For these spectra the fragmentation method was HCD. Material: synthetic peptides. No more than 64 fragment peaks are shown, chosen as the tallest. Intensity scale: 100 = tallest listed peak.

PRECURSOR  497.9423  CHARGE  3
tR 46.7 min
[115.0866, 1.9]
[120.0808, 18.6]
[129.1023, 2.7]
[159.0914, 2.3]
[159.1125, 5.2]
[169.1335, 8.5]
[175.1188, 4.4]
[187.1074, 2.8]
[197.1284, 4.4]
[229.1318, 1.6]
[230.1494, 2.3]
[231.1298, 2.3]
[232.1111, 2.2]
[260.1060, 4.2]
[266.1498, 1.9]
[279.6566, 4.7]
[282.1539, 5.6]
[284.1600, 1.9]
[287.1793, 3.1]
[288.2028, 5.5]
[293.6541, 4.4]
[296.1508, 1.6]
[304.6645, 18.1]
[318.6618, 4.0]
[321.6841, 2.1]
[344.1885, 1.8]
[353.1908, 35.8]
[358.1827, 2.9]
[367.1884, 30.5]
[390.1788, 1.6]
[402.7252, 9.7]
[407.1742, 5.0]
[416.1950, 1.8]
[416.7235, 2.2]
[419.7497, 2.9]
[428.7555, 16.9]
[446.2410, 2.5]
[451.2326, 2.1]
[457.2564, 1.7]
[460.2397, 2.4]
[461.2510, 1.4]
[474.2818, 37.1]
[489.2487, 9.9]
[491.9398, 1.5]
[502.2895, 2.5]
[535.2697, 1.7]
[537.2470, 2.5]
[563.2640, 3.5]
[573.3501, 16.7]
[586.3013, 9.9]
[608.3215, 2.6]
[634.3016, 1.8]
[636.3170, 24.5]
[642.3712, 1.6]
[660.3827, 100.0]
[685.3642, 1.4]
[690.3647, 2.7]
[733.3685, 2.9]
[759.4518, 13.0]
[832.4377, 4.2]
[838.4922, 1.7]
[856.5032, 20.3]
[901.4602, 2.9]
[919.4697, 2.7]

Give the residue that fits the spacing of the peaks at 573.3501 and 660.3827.
Observed 87.0326, residue mass 87.0320, matched to serine (S).

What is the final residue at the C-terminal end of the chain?
It is arginine (R).

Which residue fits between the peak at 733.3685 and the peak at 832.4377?
Subtraction gives 99.0692, which matches the residue mass of valine (V) (99.0684).

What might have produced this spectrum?
#1 TKC[Carbamidomethyl]VFPVSVWLR: almost certain

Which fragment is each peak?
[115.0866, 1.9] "unassigned"
[120.0808, 18.6] "F immonium"
[129.1023, 2.7] "unassigned"
[159.0914, 2.3] "W immonium"
[159.1125, 5.2] "internal VS-CO"
[169.1335, 8.5] "internal PV-CO"
[175.1188, 4.4] "y1"
[187.1074, 2.8] "internal VS"
[197.1284, 4.4] "internal PV"
[229.1318, 1.6] "y3-NH3²⁺"
[230.1494, 2.3] "b2"
[231.1298, 2.3] "unassigned"
[232.1111, 2.2] "internal C[Carbamidomethyl]V-CO"
[260.1060, 4.2] "internal C[Carbamidomethyl]V"
[266.1498, 1.9] "internal PVS-H2O"
[279.6566, 4.7] "unassigned"
[282.1539, 5.6] "unassigned"
[284.1600, 1.9] "internal PVS"
[287.1793, 3.1] "y4²⁺"
[288.2028, 5.5] "y2"
[293.6541, 4.4] "unassigned"
[296.1508, 1.6] "unassigned"
[304.6645, 18.1] "unassigned"
[318.6618, 4.0] "b5²⁺"
[321.6841, 2.1] "unassigned"
[344.1885, 1.8] "unassigned"
[353.1908, 35.8] "unassigned"
[358.1827, 2.9] "b6-H2O²⁺"
[367.1884, 30.5] "b6²⁺"
[390.1788, 1.6] "b3"
[402.7252, 9.7] "unassigned"
[407.1742, 5.0] "internal C[Carbamidomethyl]VF"
[416.1950, 1.8] "unassigned"
[416.7235, 2.2] "b7²⁺"
[419.7497, 2.9] "y7-H2O²⁺"
[428.7555, 16.9] "y7²⁺"
[446.2410, 2.5] "unassigned"
[451.2326, 2.1] "b8-H2O²⁺"
[457.2564, 1.7] "y3-NH3"
[460.2397, 2.4] "b8²⁺"
[461.2510, 1.4] "a4"
[474.2818, 37.1] "y3"
[489.2487, 9.9] "b4"
[491.9398, 1.5] "precursor-H2O³⁺"
[502.2895, 2.5] "y8²⁺"
[535.2697, 1.7] "internal KC[Carbamidomethyl]VF"
[537.2470, 2.5] "unassigned"
[563.2640, 3.5] "unassigned"
[573.3501, 16.7] "y4"
[586.3013, 9.9] "unassigned"
[608.3215, 2.6] "a5"
[634.3016, 1.8] "unassigned"
[636.3170, 24.5] "b5"
[642.3712, 1.6] "y5-H2O"
[660.3827, 100.0] "y5"
[685.3642, 1.4] "unassigned"
[690.3647, 2.7] "unassigned"
[733.3685, 2.9] "b6"
[759.4518, 13.0] "y6"
[832.4377, 4.2] "b7"
[838.4922, 1.7] "y7-H2O"
[856.5032, 20.3] "y7"
[901.4602, 2.9] "b8-H2O"
[919.4697, 2.7] "b8"

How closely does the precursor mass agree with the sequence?
With a calculated m/z of 497.9429, the error comes to -1.2 ppm.